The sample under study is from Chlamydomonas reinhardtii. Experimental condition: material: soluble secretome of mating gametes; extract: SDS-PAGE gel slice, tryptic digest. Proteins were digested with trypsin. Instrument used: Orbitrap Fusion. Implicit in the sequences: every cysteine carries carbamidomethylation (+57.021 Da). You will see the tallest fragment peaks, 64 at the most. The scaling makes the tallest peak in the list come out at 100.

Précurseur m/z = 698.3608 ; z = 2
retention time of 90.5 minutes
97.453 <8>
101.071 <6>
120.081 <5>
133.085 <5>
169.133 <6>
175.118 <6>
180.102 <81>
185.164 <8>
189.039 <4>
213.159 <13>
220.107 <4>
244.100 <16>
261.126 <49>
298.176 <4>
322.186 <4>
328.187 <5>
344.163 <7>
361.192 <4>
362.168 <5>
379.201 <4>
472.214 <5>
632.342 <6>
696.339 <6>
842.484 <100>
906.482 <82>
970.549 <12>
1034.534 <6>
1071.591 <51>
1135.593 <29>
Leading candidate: IM[Oxidation]TQPINLM[Oxidation]FR, confident
Modified residues: oxidation on M2 and oxidation on M9
Formula: C61H102N16O17S2
Share of listed intensity explained: 68%
Backbone bonds with an ion: 6 of 10
Organism: Chlamydomonas reinhardtii
Observed mass: 1394.707 Da
Explained peaks:
97.453 <8> none
101.071 <6> imm. Q
120.081 <5> imm. F
133.085 <5> none
169.133 <6> none
175.118 <6> y1
180.102 <81> none
185.164 <8> none
189.039 <4> none
213.159 <13> none
220.107 <4> none
244.100 <16> none
261.126 <49> b2
298.176 <4> b3-CH4SO
322.186 <4> y2
328.187 <5> none
344.163 <7> b3-H2O
361.192 <4> none
362.168 <5> b3
379.201 <4> none
472.214 <5> b4-H2O
632.342 <6> none
696.339 <6> y5
842.484 <100> y7-CH4SO
906.482 <82> y7
970.549 <12> none
1034.534 <6> y8
1071.591 <51> y9-CH4SO
1135.593 <29> y9